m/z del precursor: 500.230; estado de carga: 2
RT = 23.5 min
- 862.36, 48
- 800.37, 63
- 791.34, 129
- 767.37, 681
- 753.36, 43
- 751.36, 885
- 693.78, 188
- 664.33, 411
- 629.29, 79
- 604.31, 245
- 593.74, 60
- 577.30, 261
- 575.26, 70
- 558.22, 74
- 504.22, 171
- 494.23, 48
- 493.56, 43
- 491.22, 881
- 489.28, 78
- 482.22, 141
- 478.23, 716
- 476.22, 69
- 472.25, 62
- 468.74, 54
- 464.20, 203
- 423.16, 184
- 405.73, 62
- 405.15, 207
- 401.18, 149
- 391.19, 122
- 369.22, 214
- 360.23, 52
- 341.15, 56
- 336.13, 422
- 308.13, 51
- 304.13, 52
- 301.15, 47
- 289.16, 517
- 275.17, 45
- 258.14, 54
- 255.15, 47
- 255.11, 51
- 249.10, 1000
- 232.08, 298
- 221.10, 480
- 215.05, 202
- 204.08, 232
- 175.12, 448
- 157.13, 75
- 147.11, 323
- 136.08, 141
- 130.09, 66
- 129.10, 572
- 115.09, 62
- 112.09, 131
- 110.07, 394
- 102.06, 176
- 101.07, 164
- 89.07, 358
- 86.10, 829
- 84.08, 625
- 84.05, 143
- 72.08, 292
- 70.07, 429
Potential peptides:
1. [Gln->pyro-Glu]-QHSSVSSER | 99%
Modified residues: cyclisation to pyroglutamate on the N-terminus
Chemical formula: C39H62N14O17
Monoisotopic mass: 998.4417 Da
Intensity explained: 51%
Bonds covered: 6 of 8
Source protein: Interferon regulatory factor 9 (IRF9, Q00978)
Residues: 134-142
Taxon: Homo sapiens
Precursor neutral mass: 998.445 Da
Order taken from the database: Q1-H2, S7-E8
Fragment assignments:
| m/z | ion |
|---|---|
| 175.12 | y1 |
| 391.19 | y3 |
| 478.23 | y4 |
| 577.30 | y5 |
| 664.33 | y6 |
| 751.36 | y7 |
| 249.10 | b2 |
| 336.13 | b3 |
| 423.16 | b4 |
| 232.08 | b2-NH3 |
| 405.15 | b4-H2O |
| 504.22 | b5-H2O |
| 84.05 | a1 |
| 221.10 | a2 |
| 308.13 | a3 |
| 491.22 | parent-H2O++ |
| 72.08 | imm(V) |
| 101.07 | imm(Q) |
| 102.06 | imm(E) |
| 110.07 | imm(H) |
| 112.09 | imm(R-NH3) |

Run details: The specimen is from Homo sapiens. The sample: material: glioblastoma cell line cells. Method used for fragmentation: HCD.